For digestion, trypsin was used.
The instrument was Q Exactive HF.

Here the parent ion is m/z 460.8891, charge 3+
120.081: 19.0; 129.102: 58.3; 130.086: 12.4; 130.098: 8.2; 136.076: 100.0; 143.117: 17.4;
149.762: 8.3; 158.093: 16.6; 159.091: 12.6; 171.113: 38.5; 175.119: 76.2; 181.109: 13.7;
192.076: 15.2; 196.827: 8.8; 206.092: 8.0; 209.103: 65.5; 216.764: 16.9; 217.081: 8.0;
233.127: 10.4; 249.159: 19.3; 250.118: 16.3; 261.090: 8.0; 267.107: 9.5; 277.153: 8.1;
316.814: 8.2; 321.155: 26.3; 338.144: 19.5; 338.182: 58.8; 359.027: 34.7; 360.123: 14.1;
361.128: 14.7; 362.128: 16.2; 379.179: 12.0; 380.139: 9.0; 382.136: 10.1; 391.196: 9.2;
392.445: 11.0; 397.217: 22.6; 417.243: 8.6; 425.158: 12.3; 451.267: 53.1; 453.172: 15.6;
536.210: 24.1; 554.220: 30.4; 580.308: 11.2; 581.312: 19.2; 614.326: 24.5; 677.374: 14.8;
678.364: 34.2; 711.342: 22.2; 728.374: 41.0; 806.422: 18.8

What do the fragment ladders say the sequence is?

In neutral form, the 3+ precursor at m/z 460.8891 has a mass of 1379.645 Da.

y series, C-terminal residue first, counted from water plus a proton (19.018):
y1 175.119: +156.101 = R
y2 338.182: +163.063 = Y
y3 451.267: +113.085 = L/I
y4 614.326: +163.059 = Y
y5 728.374: +114.048 = N
Subtract the last y ion from the whole peptide (MH+): 652.28 = a gap, not read here

Start at 1.007 (a proton) and follow the b series from the N-terminus:
b2 209.103: +208.096 = possibly A + H (order not shown)
b3 338.144: +129.041 = E
b4 453.172: +115.028 = D
b5 554.220: +101.048 = T

Given the precursor mass, the b ion at 554.220 and the y ion at 728.374 break bonds that are 99.07 apart: V

These steps get as far as [208.096 Da]EDTVNYLYR, leaving the gaps open. I and L are not distinguished.

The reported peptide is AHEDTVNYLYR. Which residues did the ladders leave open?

Gap 208.096 -> AH (208.096)
Its calculated mass is 1379.647 Da, and the precursor gives 1379.645.

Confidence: firm
Assigned peaks:
immonium Y: 136.076
y1: 175.119
b2: 209.103
y2: 338.182
y3: 451.267
y5: 728.374
b5: 554.220
y2-NH3: 321.155
y4: 614.326
b5-H2O: 536.210
y5-NH3: 711.342
b3: 338.144
internal YL-CO: 249.159
y1-NH3: 158.093
b4: 453.172
a2: 181.109
internal HED: 382.136
internal HE: 267.107
internal NYL: 391.196
internal YL: 277.153
internal DT: 217.081